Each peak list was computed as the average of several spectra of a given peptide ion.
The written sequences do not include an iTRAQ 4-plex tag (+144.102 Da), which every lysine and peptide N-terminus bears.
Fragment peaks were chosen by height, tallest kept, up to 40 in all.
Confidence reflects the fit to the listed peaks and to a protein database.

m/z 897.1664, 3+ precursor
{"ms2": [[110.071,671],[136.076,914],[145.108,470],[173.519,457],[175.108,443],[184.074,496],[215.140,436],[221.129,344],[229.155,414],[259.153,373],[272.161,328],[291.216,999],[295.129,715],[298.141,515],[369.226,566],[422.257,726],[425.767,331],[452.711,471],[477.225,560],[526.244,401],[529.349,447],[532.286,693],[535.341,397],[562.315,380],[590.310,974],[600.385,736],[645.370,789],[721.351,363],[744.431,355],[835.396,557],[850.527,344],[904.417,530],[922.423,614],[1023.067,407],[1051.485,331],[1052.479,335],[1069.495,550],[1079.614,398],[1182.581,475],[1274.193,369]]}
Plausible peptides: {"NTTAIIDETVYKFEQLIMK": 0.90}
Stretches of unproven order: T2-A4, I6-V10, Y11-L16
Labelled peaks: 291.22 -> y(1) | 422.26 -> y(2) | 535.34 -> y(3) | 744.43 -> y(9)^2+ | 1023.07 -> y(14)^2+ | 1079.61 -> y(15)^2+ | 259.15 -> b(1) | 532.29 -> b(4) | 645.37 -> b(5) | 136.08 -> Imm-Y | 145.11 -> whole tag

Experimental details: Derived from Plasmodium falciparum. Ions fragmented via HCD.